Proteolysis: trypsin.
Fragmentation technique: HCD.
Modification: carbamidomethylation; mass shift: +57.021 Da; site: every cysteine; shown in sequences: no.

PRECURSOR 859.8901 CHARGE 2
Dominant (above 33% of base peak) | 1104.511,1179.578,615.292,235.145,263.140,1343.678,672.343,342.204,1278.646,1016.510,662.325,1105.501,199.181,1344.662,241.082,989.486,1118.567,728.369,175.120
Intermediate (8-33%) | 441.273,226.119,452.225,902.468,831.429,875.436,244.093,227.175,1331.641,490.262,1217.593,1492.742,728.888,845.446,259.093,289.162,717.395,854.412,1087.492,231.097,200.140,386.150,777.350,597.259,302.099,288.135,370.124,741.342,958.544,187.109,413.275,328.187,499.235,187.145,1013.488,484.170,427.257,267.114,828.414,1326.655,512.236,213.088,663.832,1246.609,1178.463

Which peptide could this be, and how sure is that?
EEENIDNFIYYNR
Probability correct: 99%

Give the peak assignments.
175.120 [y1], 231.097 [a2], 241.082 [b2-18], 259.093 [b2], 289.162 [y2], 370.124 [b3-18], 452.225 [y3], 484.170 [b4-18], 597.259 [b5-18], 615.292 [y4], 728.369 [y5], 875.436 [y6], 989.486 [y7], 1087.492 [y8-17], 1104.511 [y8], 1217.593 [y9], 1331.641 [y10]

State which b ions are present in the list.
b2.